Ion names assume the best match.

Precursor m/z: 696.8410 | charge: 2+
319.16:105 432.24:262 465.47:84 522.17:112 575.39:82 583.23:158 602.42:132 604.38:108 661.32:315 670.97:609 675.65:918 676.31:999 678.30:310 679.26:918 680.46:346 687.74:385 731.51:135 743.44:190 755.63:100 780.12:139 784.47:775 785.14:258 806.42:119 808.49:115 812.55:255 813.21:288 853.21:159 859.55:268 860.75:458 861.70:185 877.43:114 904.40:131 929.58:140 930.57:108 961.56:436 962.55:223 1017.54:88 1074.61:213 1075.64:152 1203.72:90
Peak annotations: none made
Assignment: no confident match
Measured neutral mass: 1391.667 Da

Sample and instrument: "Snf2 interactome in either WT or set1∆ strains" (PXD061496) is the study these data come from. Organism of origin: Saccharomyces cerevisiae. Experimental condition: material: Snf2-GFP affinity purification; extract: GFP nanobody pull-down, in-gel trypsin digest. Protease for the digest: trypsin. The instrument in this experiment was Orbitrap Fusion. Low-resolution MS/MS; allow 0.5 m/z on fragment masses.